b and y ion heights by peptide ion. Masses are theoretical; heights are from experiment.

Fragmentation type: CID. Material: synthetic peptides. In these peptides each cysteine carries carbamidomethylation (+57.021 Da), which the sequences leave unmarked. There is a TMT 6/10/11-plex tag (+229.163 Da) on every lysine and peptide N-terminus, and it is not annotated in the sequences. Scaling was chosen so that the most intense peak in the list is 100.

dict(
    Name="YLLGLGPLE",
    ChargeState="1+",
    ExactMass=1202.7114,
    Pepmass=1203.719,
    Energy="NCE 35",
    MZ=[393.23, 415.22, 506.32, 585.32, 619.40, 676.42, 698.41, 789.51, 811.49, 846.53, 943.58, 1056.67],
    rel_int=[31, 6, 58, 10, 71, 100, 6, 96, 6, 79, 4, 19],
    ann=["b1", "y4", "b2", "y6", "b3", "b4", "y7", "b5", "y8", "b6", "b7", "b8"]
)

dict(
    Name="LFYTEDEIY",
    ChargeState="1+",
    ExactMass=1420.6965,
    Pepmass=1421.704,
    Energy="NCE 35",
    MZ=[490.32, 653.39, 754.43, 883.48, 998.50, 1127.55, 1240.63],
    rel_int=[7, 10, 7, 15, 68, 98, 100],
    ann=["b2", "b3", "b4", "b5", "b6", "b7", "b8"]
)

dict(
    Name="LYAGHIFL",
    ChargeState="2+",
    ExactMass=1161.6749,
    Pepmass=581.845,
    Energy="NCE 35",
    MZ=[279.17, 386.22, 392.25, 442.76, 506.32, 516.30, 634.38, 771.44, 884.52],
    rel_int=[4, 100, 2, 99, 2, 71, 11, 23, 10],
    ann=["y2", "b5^2", "y3", "b6^2", "b2", "b7^2", "b4", "b5", "b6"]
)

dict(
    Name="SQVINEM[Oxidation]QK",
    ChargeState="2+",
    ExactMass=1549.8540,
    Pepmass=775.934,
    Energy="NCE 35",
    MZ=[445.26, 544.33, 657.41, 894.46, 900.50, 1007.54],
    rel_int=[50, 100, 100, 50, 100, 50],
    ann=["b2", "b3", "b4", "y5", "b6", "y6"]
)

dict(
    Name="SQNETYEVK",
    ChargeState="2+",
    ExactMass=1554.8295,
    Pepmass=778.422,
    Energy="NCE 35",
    MZ=[317.20, 376.28, 445.26, 475.34, 559.30, 604.39, 620.32, 688.35, 767.45, 789.39, 868.50, 952.46, 997.54, 1081.50, 1111.58, 1180.57, 1239.64],
    rel_int=[20, 81, 16, 88, 26, 40, 2, 70, 32, 25, 84, 32, 21, 100, 39, 62, 15],
    ann=["b1", "y1", "b2", "y2", "b3", "y3", "y8^2", "b4", "y4", "b5", "y5", "b6", "y6", "b7", "y7", "b8", "y8"]
)